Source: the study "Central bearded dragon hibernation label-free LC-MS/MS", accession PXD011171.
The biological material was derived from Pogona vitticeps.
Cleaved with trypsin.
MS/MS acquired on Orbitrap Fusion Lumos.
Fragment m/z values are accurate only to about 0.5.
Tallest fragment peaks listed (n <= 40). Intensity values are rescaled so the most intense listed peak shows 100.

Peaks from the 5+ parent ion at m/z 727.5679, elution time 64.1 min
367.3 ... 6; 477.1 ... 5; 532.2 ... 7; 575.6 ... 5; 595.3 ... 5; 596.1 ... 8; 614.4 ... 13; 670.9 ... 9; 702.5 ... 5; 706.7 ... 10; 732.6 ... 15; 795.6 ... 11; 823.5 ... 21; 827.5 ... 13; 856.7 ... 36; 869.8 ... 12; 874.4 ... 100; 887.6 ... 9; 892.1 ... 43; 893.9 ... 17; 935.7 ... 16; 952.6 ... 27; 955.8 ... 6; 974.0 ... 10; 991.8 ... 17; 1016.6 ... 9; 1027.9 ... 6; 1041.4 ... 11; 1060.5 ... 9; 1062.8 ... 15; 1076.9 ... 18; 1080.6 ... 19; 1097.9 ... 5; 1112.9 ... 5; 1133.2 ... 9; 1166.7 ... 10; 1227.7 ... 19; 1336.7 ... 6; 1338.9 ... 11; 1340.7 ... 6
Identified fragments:
y5 595.3
y6 732.6
y8 952.6
y8²⁺ 477.1
y9 1080.6
y10 1227.7
y10²⁺ 614.4
y11 1340.7
y12²⁺ 706.7
y23²⁺ 1338.9
y26³⁺ 1016.6
b19²⁺ 1062.8
y24³⁺ or y8-NH3 935.7
Assignment: AAADQMEIKPLQRIEQEGDVALFQGYHSYAVR
Assignment confidence: 90%
Modifications: none
Monoisotopic mass: 3632.8046 Da
Explained intensity: 29%
Bonds covered: 10 of 31
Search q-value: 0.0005
Taxon: Pogona vitticeps
Neutral mass: 3632.803 Da